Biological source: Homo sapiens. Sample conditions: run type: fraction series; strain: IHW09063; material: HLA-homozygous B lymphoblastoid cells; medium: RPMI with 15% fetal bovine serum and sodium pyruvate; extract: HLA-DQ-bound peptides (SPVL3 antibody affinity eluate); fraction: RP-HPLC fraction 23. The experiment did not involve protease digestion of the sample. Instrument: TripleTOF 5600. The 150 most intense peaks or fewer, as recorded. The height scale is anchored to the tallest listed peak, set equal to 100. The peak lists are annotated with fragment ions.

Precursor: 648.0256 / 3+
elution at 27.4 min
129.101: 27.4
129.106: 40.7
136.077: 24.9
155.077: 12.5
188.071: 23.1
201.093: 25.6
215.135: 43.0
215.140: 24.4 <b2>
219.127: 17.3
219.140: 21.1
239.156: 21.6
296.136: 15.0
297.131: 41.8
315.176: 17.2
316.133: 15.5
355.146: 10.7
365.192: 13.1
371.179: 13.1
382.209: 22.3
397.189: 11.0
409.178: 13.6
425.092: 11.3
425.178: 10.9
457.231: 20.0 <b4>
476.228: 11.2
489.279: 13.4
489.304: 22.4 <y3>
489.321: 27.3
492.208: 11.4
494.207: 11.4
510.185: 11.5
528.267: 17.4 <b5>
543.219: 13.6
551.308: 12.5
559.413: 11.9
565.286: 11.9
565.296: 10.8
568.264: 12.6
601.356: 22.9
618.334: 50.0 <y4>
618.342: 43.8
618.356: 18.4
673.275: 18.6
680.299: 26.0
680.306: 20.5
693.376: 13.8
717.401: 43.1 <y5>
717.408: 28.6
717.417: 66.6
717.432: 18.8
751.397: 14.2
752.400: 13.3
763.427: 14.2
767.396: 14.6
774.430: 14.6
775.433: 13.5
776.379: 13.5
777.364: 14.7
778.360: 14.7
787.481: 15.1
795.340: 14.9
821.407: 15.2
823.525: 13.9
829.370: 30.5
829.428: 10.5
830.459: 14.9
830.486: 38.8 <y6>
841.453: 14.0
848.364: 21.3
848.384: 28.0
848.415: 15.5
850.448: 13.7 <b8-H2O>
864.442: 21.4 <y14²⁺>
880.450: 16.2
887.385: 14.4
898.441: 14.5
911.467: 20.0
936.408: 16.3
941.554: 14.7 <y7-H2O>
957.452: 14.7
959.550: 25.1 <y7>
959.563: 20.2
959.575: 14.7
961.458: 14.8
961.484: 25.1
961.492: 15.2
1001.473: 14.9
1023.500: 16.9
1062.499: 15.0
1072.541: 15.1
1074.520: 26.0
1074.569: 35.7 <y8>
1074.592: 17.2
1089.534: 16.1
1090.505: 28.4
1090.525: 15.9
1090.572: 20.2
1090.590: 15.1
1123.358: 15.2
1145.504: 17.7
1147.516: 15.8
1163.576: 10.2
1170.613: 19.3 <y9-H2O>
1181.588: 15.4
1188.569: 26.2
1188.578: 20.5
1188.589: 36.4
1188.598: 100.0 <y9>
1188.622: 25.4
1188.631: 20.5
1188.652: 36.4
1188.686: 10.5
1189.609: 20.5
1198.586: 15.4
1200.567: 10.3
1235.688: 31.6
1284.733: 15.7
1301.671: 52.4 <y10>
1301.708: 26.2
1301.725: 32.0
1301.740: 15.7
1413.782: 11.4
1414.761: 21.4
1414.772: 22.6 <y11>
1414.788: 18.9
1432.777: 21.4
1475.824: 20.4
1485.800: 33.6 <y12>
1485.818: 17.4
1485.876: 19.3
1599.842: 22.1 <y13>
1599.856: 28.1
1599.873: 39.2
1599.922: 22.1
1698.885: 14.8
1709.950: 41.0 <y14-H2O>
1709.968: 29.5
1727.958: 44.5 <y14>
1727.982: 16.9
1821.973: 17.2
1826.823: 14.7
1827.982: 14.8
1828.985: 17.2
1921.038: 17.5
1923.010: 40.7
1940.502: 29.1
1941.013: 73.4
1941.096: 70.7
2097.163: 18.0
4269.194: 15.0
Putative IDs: {"LTQNALINDELVEWKR": 0.99}
Molecular formula: C86H140N24O27
Explained intensity: 20%
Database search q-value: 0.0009
Protein match: Signal transducer and activator of transcription 1-alpha/beta (STAT1, P42224)
Protein's organism: Homo sapiens
Measured neutral mass: 1941.055 Da
Stretches of unproven order: L1-T2, W14-R16